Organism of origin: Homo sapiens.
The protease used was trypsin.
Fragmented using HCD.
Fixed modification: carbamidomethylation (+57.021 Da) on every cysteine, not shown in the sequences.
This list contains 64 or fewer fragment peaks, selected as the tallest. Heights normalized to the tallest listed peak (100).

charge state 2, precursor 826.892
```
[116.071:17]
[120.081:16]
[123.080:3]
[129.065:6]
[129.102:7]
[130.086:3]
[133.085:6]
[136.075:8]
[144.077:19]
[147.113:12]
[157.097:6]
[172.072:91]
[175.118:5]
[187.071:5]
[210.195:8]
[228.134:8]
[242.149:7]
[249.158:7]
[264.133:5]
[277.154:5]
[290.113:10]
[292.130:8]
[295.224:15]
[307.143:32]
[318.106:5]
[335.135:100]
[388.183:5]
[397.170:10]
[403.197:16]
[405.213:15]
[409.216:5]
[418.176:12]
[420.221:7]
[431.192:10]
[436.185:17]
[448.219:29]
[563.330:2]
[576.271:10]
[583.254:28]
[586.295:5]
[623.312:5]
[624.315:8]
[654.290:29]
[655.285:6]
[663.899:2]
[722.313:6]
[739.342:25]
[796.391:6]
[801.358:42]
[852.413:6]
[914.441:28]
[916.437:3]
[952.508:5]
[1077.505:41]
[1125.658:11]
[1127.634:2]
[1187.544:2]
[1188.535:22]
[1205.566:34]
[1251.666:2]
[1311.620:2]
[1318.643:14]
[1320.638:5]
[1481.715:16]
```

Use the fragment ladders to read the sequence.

Converting the precursor at m/z 826.892 (2+) to neutral mass gives 1651.769 Da.

The y series goes from the C-terminus, and its starting value is water plus a proton (19.018):
y1 147.113: +128.095 = K
y2 307.143: +160.030 = C(+57.02)
y3 436.185: +129.042 = E
y4 583.254: +147.069 = F
y5 654.290: +71.036 = A
y6 801.358: +147.068 = F
y7 914.441: +113.083 = L/I
y8 1077.505: +163.064 = Y
y9 1205.566: +128.061 = Q
y10 1318.643: +113.077 = L/I
y11 1481.715: +163.072 = Y
The whole peptide (MH+) lies 171.06 above the last y ion, matching a gap that fits G + N (order open)

Start at 1.007 (a proton) and follow the b series from the N-terminus:
b(n) 172.072: +171.065 = a gap that fits G + N (order open)
b(n) 335.135: +163.063 = Y
b(n) 448.219: +113.084 = L/I
b(n) 576.271: +128.052 = Q
b(n) 739.342: +163.071 = Y

Reading, N- to C-terminus: (171.065 Da)YLQYLFAFECK (unresolved stretches are given as masses). Mass does not tell L from I, so L stands for either.

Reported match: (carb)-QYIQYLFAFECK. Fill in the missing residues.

(carb)-Q accounts for the 171.065 gap (calc. 171.064).
Calculated mass 1651.770 Da; observed 1651.769 Da.

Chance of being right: 99%
Ion assignments:
120.081,imm F
129.102,y1-H2O
130.086,y1-NH3
136.075,imm Y
144.077,a1
147.113,y1
172.072,b1
242.149,int(IQ)
249.158,int(YI-CO)
264.133,int(QY-CO)
277.154,int(YI)
290.113,y2-NH3
292.130,int(QY)
307.143,y2
318.106,b2-NH3
335.135,b2
405.213,int(YIQ)
418.176,y3-H2O
420.221,a3
431.192,b3-NH3
436.185,y3
448.219,b3
576.271,b4
583.254,y4
654.290,y5
722.313,b5-NH3
739.342,b5
801.358,y6
914.441,y7
1077.505,y8
1187.544,y9-H2O
1188.535,y9-NH3
1205.566,y9
1318.643,y10
1481.715,y11